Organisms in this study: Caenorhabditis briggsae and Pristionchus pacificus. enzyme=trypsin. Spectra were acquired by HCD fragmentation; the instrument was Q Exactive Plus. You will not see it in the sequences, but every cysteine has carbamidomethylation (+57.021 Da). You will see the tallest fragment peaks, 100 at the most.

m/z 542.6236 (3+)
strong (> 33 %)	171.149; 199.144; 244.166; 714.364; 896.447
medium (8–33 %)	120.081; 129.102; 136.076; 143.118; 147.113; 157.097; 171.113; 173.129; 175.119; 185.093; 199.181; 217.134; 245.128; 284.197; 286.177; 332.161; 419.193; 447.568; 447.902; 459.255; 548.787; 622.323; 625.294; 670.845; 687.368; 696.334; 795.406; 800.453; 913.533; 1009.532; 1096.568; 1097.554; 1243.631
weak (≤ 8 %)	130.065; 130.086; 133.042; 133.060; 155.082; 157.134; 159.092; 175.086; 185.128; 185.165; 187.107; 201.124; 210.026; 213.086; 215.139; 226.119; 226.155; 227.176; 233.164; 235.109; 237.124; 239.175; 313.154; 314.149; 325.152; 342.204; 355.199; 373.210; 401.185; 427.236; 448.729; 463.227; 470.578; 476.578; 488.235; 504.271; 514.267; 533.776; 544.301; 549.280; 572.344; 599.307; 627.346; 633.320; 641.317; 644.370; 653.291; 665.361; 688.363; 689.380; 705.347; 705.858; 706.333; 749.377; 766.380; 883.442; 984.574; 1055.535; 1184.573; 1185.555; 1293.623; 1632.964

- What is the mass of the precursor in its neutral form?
  1624.849 Da. Working: subtract the proton mass 1.00728 from the m/z, then multiply by 3.

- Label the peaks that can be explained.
  120.081  imm(F)
129.102  y1-H2O
130.086  y1-NH3
147.113  y1
157.097  int. SP-CO
171.149  a2
173.129  int. SI-CO
185.093  int. SP
187.107  y3^2
199.144  b2
201.124  int. SI
215.139  int. IT
217.134  int. PF-CO
226.155  y2-H2O
235.109  int. FS
244.166  y2
245.128  int. PF
286.177  b3
313.154  y5^2
314.149  int. SPF-H2O
332.161  int. SPF
355.199  y3-H2O
373.210  y3
419.193  int. SPFS
447.568  y12^3
447.902  y12^3 iso1
448.729  y8^2
476.578  y13^3
488.235  y4
548.787  y10^2
622.323  y11^2
625.294  y5
670.845  y12^2
696.334  y6
705.858  y13-NH3^2
714.364  y13^2
795.406  y7
896.447  y8
1009.532  y9
1096.568  y10
1243.631  y11

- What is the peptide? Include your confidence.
  #1 VVSPFSITVAHDEPK [high, 99%]
Probably co-isolated: VAILDLPQSK [z=2] - b2 171.113, b3 284.197, y4 459.255, y5 572.344, y6 687.368, y7 800.453, y8 913.533, y9 984.574